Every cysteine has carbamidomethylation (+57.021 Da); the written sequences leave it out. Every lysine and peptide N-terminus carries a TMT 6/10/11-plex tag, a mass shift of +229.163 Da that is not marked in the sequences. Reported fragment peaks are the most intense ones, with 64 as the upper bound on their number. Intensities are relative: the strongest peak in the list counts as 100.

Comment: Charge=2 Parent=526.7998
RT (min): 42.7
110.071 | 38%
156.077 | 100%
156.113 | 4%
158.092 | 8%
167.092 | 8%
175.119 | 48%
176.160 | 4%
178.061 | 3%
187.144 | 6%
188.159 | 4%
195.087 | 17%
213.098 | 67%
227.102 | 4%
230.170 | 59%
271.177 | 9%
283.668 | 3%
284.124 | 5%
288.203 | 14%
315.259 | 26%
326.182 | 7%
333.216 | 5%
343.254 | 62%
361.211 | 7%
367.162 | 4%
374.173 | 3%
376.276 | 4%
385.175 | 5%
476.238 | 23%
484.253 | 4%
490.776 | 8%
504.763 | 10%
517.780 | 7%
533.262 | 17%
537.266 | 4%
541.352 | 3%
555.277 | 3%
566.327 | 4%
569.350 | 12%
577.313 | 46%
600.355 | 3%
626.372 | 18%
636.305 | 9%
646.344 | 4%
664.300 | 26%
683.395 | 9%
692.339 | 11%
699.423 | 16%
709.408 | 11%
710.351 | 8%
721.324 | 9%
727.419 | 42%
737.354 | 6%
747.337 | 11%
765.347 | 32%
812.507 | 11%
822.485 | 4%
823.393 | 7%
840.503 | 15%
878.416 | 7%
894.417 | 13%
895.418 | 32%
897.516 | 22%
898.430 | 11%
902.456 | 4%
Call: LPEGTLGH (99%)
Modifications: only the fixed ones | Elemental formula: C44[13C]4H78N11[15N]O14 | Peptide ends: one end was not made by the enzyme
Peak annotations:
110.071 | 38% "immonium H"
156.077 | 100% "y1"
156.113 | 4% "unknown"
158.092 | 8% "unknown"
167.092 | 8% "unknown"
175.119 | 48% "unknown"
176.160 | 4% "unknown"
178.061 | 3% "unknown"
187.144 | 6% "unknown"
188.159 | 4% "unknown"
195.087 | 17% "y2-H2O"
213.098 | 67% "y2"
227.102 | 4% "PE internal"
230.170 | 59% "tag ion"
271.177 | 9% "unknown"
283.668 | 3% "unknown"
284.124 | 5% "PEG internal"
288.203 | 14% "unknown"
315.259 | 26% "a1"
326.182 | 7% "y3"
333.216 | 5% "unknown"
343.254 | 62% "b1"
361.211 | 7% "unknown"
367.162 | 4% "unknown"
374.173 | 3% "unknown"
376.276 | 4% "unknown"
385.175 | 5% "unknown"
476.238 | 23% "unknown"
484.253 | 4% "y5"
490.776 | 8% "unknown"
504.763 | 10% "unknown"
517.780 | 7% "unknown"
533.262 | 17% "unknown"
537.266 | 4% "unknown"
541.352 | 3% "a3"
555.277 | 3% "PEGTLG internal"
566.327 | 4% "unknown"
569.350 | 12% "b3"
577.313 | 46% "unknown"
600.355 | 3% "unknown"
626.372 | 18% "b4"
636.305 | 9% "unknown"
646.344 | 4% "unknown"
664.300 | 26% "unknown"
683.395 | 9% "unknown"
692.339 | 11% "y7-H2O"
699.423 | 16% "a5"
709.408 | 11% "b5-H2O"
710.351 | 8% "y7"
721.324 | 9% "unknown"
727.419 | 42% "b5"
737.354 | 6% "unknown"
747.337 | 11% "unknown"
765.347 | 32% "unknown"
812.507 | 11% "a6"
822.485 | 4% "b6-H2O"
823.393 | 7% "unknown"
840.503 | 15% "b6"
878.416 | 7% "unknown"
894.417 | 13% "unknown"
895.418 | 32% "unknown"
897.516 | 22% "b7"
898.430 | 11% "unknown"
902.456 | 4% "unknown"

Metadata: Species listed for the study: Homo sapiens and Mus musculus. Recorded for this sample: method: TMT isobaric labelling, high pH reversed-phase fractionation, nanoLC-MS/MS DDA; fraction: fraction 10. Enzymatic digestion was performed using trypsin. The spectra were recorded with HCD fragmentation.